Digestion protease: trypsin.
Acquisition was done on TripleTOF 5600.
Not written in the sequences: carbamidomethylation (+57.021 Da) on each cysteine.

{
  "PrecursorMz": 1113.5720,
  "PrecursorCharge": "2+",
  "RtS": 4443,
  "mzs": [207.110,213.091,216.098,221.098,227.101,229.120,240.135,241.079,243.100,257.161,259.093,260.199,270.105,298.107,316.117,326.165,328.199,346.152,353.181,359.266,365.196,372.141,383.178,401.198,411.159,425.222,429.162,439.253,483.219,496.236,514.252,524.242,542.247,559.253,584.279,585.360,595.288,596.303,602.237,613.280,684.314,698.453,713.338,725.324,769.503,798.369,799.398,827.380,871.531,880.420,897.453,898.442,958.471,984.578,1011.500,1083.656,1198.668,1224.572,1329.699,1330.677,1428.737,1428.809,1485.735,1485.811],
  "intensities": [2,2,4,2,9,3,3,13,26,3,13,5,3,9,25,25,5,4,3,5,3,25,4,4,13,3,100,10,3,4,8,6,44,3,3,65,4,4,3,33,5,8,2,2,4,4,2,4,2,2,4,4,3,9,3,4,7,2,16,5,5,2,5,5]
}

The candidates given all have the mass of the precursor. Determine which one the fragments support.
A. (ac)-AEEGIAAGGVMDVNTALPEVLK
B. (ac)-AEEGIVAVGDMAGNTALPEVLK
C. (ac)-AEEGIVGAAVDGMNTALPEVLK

The peptide is (ac)-AEEGIAAGGVMDVNTALPEVLK (A).

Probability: 0.99
Marked peaks: 216.098 = int(NT), 229.120 = int(EV), 243.100 = b2, 259.093 = int(EE), 260.199 = y2, 316.117 = int(EEG), 359.266 = y3, 372.141 = b3, 411.159 = b4-H2O, 429.162 = b4, 439.253 = int(LPEV), 514.252 = a5, 524.242 = b5-H2O, 542.247 = b5, 585.360 = y5, 613.280 = b6, 684.314 = b7, 698.453 = y6, 798.369 = b9, 984.578 = y9, 1083.656 = y10, 1198.668 = y11, 1224.572 = b13-H2O, 1329.699 = y12, 1485.811 = y14